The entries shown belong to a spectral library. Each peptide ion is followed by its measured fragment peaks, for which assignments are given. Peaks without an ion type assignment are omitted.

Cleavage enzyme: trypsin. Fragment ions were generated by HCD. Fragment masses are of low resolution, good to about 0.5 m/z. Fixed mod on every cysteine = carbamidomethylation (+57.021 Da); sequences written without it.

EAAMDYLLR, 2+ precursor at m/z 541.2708
104.10, 24 [M immonium]
136.06, 11 [Y immonium]
173.16, 55 [a2+]
175.14, 61 [y1+]
183.08, 18 [b2-H2O+]
201.09, 32 [b2+]
271.25, 20 [y2-NH3+]
272.17, 9 [b3+]
288.24, 18 [y2+]
401.32, 26 [y3+]
564.40, 91 [y4+]
565.35, 38 [y4+ isotope]
679.50, 100 [y5+]
680.45, 34 [y5+ isotope]
810.54, 66 [y6+]
811.53, 27 [y6+ isotope]
881.53, 38 [y7+]
882.58, 20 [y7+ isotope]
ID confidence: confident

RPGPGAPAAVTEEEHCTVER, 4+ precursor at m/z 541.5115
175.16, 20 [y1+]
254.21, 17 [b2+]
268.79, 19 [b6++]
311.11, 22 [b3+]
401.27, 15 [y6++]
465.30, 35 [b5+]
504.30, 14 [y4+]
508.32, 77 [a6+]
536.36, 100 [b6+]
537.33, 36 [b6+ isotope]
645.31, 18 [y10++]
664.38, 32 [y5+]
676.45, 17 [a8+]
704.48, 25 [b8+]
730.47, 15 [y12++]
747.50, 27 [a9+]
765.94, 15 [y13++]
775.53, 34 [b9+]
801.51, 45 [y6+]
802.50, 16 [y6+ isotope]
1059.61, 33 [y8+]
ID confidence: confident